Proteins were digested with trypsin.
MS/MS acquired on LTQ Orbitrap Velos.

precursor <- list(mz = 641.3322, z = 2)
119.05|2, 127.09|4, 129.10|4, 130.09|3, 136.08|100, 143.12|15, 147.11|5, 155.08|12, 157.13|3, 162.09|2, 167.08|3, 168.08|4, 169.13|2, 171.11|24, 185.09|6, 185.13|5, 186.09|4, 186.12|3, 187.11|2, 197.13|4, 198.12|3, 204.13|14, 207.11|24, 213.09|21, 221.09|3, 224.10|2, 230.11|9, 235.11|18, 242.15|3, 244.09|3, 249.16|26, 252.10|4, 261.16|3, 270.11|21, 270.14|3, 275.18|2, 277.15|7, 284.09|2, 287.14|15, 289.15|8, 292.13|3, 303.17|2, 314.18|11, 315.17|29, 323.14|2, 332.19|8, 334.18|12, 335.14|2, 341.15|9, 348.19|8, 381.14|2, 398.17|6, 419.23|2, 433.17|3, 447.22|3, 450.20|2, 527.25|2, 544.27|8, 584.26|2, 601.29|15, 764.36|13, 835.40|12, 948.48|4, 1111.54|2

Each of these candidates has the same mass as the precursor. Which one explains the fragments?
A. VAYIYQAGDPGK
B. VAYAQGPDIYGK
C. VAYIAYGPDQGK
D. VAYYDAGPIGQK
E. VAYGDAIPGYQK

Answer: C
Matched b and y ions per candidate: 8 for A, 6 for B, 12 for C, 6 for D and 5 for E.

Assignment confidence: 0.99
Ion assignments: Imm-Y = 136.08, y3-NH3 = 315.17, internal YI-CO = 249.16, b2 = 171.11, internal AY-CO = 207.11, internal GPD = 270.11, internal PD = 213.09, internal AY = 235.11, y6 = 601.29, a2 = 143.12, y2 = 204.13, y7 = 764.36, y8 = 835.40, b3 = 334.18, internal GP = 155.08, y3-H2O = 314.18, internal PDQ = 341.15, y5 = 544.27, y3 = 332.19, internal AYI = 348.19, internal YI = 277.15, internal GPDQ = 398.17, internal PD-CO = 185.09, y1 = 147.11, internal IA = 185.13, y1-H2O = 129.10, internal GP-CO = 127.09, y9 = 948.48, internal QG = 186.09, internal AYG = 292.13, y4 = 447.22, y2-H2O = 186.12, internal IA-CO = 157.13, y1-NH3 = 130.09, internal DQ = 244.09, internal YG = 221.09, internal YGPD = 433.17, internal AYIA = 419.23, y6-NH3 = 584.26, y5-NH3 = 527.25, y10 = 1111.54, y2-NH3 = 187.11